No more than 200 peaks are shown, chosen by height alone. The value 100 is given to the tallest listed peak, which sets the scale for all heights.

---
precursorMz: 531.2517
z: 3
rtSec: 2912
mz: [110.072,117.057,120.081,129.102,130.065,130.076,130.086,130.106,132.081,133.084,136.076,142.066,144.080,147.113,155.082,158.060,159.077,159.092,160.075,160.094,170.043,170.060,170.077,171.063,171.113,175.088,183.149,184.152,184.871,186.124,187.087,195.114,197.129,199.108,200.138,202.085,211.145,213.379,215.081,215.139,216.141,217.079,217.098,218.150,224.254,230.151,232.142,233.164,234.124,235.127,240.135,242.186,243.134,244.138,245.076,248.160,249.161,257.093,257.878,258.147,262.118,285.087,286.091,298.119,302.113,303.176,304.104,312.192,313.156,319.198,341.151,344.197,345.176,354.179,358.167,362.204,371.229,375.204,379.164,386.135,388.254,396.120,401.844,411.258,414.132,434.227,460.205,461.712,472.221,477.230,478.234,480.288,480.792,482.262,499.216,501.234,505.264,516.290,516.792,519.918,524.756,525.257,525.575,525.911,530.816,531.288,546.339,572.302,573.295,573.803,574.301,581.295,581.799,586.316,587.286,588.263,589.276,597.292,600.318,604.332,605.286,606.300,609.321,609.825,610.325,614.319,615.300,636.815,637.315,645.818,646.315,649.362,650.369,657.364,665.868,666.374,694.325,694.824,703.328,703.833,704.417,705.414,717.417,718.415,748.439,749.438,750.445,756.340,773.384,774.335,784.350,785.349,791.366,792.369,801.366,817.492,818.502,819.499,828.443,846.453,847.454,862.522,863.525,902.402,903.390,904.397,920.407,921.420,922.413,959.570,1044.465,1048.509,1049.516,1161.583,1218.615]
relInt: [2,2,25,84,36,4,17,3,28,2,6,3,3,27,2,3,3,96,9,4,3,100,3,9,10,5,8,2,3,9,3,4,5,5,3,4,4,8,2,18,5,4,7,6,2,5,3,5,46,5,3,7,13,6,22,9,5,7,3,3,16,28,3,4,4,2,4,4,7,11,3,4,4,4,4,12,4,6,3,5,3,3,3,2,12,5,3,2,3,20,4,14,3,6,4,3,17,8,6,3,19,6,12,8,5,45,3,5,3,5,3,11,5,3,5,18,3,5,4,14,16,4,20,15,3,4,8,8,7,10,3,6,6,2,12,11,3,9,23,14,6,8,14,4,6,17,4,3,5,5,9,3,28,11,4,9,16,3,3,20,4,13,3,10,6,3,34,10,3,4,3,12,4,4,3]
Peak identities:
y1	147.11
y2	248.16
y3	362.20
y4	477.23
y5	605.29
y6	791.37
y7	920.41
y8	1048.51
y8^2+	524.76
y9	1161.58
y9^2+	581.30
y10^2+	645.82
y11^2+	703.33
b2	302.11
b6	801.37
y1-H2O	129.10
y1-NH3	130.09
y2-H2O	230.15
y3-H2O	344.20
y3-NH3	345.18
y4-NH3	460.21
y5-H2O	587.29
y5-NH3	588.26
y6-NH3	774.34
y7-H2O	902.40
y7-NH3	903.39
y9-H2O^2+	572.30
y10-H2O^2+	636.82
y11-H2O^2+	694.33
y11-NH3^2+	694.82
b6-NH3	784.35
a6	773.38
precursor-NH3^3+	525.58
internal-ELK	371.23
immonium W	159.09
immonium W M+1	160.09
y4 M+1	478.23
y8^2+ M+1	525.26
precursor-NH3^3+ M+1	525.91
y9^2+ M+1	581.80
y10-H2O^2+ M+1	637.32
y10^2+ M+1	646.32
y11^2+ M+1	703.83
b6-NH3 M+1	785.35
y6 M+1	792.37
y7-NH3 M+1	904.40
y8 M+1	1049.52
Suggested sequence: WDELKEWQDNTK - 99%
Molecular formula: C71H102N18O24; Calculated monoisotopic mass: 1590.7314 Da; Error: +1.2 ppm; Share of listed intensity explained: 37%; Bonds covered: 11 of 11; Neutral mass: 1590.733 Da
Probable co-eluting peptide: TPIVNFGAIK, 2+, precursor 530.31. Ions: b2 199.11, b3 312.19, y4 388.25, b4 411.26, y6 649.36, y7 748.44

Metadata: The sample originates from Maribacter sp. MAR_2009_72. The protease here was trypsin. Run on Q Exactive HF, fragmented with HCD.